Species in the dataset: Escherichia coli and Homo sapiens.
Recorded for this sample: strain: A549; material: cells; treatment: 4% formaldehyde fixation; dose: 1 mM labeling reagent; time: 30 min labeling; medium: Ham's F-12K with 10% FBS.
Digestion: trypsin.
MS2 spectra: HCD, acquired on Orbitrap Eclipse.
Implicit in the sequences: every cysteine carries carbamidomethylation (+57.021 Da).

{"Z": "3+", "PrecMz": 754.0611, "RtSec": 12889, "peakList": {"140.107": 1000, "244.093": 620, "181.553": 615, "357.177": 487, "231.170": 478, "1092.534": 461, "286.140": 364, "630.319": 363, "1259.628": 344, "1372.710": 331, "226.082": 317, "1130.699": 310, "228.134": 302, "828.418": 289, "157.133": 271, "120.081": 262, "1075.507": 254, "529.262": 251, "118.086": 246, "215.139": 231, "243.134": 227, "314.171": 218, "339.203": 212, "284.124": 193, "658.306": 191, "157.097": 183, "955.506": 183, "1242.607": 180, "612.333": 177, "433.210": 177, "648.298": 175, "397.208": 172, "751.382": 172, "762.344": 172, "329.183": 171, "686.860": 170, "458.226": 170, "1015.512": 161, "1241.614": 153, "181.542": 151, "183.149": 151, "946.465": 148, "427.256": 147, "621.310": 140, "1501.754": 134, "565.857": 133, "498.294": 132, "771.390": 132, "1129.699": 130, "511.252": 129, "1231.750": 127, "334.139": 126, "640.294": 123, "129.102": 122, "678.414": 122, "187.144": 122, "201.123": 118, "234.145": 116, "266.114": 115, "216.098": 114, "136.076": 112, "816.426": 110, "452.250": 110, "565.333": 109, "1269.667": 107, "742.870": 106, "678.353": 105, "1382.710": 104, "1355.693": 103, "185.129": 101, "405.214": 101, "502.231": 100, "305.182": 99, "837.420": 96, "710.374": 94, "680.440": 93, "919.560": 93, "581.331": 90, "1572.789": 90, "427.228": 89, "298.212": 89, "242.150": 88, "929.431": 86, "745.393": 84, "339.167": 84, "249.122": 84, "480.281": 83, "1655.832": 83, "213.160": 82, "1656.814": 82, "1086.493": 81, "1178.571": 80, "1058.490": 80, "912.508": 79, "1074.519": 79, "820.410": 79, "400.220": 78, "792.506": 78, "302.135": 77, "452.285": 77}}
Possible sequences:
  VGEFSGANK(+56.03)EK(+56.03)LEATINELV, likely, 70%
Observed mass: 2259.161 Da
Identified fragments: y1+ = 118.086 | imm. F = 120.081 | a2+ = 129.102 | b2+ = 157.097 | y2-H2O+ = 213.160 | internal SGA = 216.098 | y2+ = 231.170 | internal EAT-H2O = 284.124 | b3+ = 286.140 | internal EAT = 302.135 | internal LEA = 314.171 | internal TIN = 329.183 | internal GEF = 334.139 | internal INE-H2O = 339.167 | internal INE = 357.177 | internal ATIN = 400.220 | a4+ = 405.214 | internal GANK(+56.03) = 427.228 | internal EK(+56.03)L = 427.256 | b4+ = 433.210 | internal TINE = 458.226 | internal K(+56.03)EK(+56.03)-H2O = 480.281 | internal K(+56.03)EK(+56.03) = 498.294 | b5-H2O+ = 502.231 | internal NK(+56.03)EK(+56.03) = 612.333 | b11-H2O++ = 621.310 | b11++ = 630.319 | b7+ = 648.298 | b12-NH3++ = 678.353 | b12++ = 686.860 | b13-NH3++ = 742.870 | b13++ = 751.382 | b8+ = 762.344 | b15-H2O++ = 828.418 | b15++ = 837.420 | b9-NH3+ = 929.431 | b9+ = 946.465 | b18++ = 1015.512 | b10-NH3+ = 1058.490 | b10+ = 1075.507 | b11-H2O+ = 1241.614 | b11-NH3+ = 1242.607 | b11+ = 1259.628 | b12-NH3+ = 1355.693 | b12+ = 1372.710 | b13+ = 1501.754 | b14+ = 1572.789 | b15-H2O+ = 1655.832 | b15-NH3+ = 1656.814